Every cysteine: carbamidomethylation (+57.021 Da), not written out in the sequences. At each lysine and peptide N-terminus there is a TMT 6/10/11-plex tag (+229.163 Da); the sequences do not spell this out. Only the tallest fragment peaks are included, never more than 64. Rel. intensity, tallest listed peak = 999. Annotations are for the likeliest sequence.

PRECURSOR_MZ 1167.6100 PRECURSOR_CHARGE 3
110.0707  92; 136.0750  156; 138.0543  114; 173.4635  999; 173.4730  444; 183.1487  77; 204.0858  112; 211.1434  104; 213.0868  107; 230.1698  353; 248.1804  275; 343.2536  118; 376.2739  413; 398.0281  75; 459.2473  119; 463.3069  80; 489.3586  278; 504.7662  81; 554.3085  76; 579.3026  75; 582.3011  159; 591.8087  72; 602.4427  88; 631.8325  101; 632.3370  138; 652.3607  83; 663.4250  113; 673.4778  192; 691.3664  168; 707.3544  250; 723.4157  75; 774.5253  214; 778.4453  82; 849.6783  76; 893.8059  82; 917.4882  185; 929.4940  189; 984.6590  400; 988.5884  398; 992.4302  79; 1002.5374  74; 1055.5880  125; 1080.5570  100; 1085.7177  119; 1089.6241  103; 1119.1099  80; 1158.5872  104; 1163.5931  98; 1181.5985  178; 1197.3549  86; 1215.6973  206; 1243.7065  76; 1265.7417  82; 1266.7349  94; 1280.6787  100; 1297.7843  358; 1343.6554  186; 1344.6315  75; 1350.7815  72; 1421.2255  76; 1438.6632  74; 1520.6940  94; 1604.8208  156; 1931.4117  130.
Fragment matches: 376.2739 -> y1 +K, 463.3069 -> y2 +S, 663.4250 -> y4 +TV, 778.4453 -> y5 +D, 988.5884 -> y7 +PI, 1089.6241 -> y8 +T, 1604.8208 -> y13, 579.3026 -> b3 +YGE, 707.3544 -> b4 +Q, 917.4882 -> b6 +PL, 1080.5570 -> b7 +Y, 1181.5985 -> b8 +T, 1280.6787 -> b9 +V, 1163.5931 -> b8-18, 136.0750 -> immonium Y, 230.1698 -> cleaved tag
Putative peptide: YGEQPLYTVTTTLLSPDDSTTPIDTVSK (0.90)
Molecular formula: C150[13C]8H252N32[15N]2O54
Calculated mass: 3499.8227 Da
Mass error: -4.2 ppm
Explained intensity: 28%
Species: Chaetomium thermophilum
Order not fixed by the main ion series: Y1-E3, P5-L6, T10-S15, P16-T20, P22-I23, T25-V26

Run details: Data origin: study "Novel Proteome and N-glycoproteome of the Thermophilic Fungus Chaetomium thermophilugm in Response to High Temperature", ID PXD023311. This sample is of Thermochaetoides thermophila origin. Experimental condition: strain: CGMCC 3.17990; material: mycelium; medium: CCM medium; time: 3 days growth; temperature: 30, 50 and 55 °C mixed in one TMT set; fraction: 18. Digestion enzyme: trypsin. Run on Q Exactive Plus, fragmented with HCD.